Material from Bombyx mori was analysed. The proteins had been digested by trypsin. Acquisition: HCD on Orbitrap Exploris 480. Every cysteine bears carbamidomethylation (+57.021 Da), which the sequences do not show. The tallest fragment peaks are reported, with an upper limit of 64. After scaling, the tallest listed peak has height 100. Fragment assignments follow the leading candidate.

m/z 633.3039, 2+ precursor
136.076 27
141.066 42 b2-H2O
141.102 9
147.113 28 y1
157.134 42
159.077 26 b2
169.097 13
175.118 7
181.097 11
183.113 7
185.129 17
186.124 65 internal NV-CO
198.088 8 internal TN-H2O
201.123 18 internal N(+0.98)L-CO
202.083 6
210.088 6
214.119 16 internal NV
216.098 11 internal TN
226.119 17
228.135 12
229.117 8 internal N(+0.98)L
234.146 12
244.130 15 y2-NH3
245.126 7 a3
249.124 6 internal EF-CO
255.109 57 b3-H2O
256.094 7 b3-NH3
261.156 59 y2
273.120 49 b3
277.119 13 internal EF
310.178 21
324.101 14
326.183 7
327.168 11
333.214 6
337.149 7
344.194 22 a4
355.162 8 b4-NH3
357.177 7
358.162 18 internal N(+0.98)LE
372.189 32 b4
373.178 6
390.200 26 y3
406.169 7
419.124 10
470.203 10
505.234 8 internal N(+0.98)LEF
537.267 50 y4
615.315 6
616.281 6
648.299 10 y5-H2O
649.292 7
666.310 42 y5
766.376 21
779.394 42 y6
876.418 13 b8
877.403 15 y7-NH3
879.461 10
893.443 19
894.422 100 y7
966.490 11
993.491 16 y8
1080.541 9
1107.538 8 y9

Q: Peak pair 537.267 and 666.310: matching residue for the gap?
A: The gap comes to 129.043. The residue that fits is glutamate (E), residue mass 129.043.

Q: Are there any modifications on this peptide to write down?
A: Yes, specifically deamidation on N5.

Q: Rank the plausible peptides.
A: GTNVN(+0.98)LEFENK
Match confidence: very strong, 99%

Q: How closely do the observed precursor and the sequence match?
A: theoretical_mz=633.3040; error=-0.2 ppm.

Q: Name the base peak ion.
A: Peak at m/z 894.422, assigned y7: the last 7 residues (NLEFENK), charge 1+.

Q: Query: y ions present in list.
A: y1, y2, y3, y4, y5, y6, y7, y8 and y9.

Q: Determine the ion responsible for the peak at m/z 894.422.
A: The signal at m/z 894.422 is annotated y7: the last 7 residues (NLEFENK), charge 1+.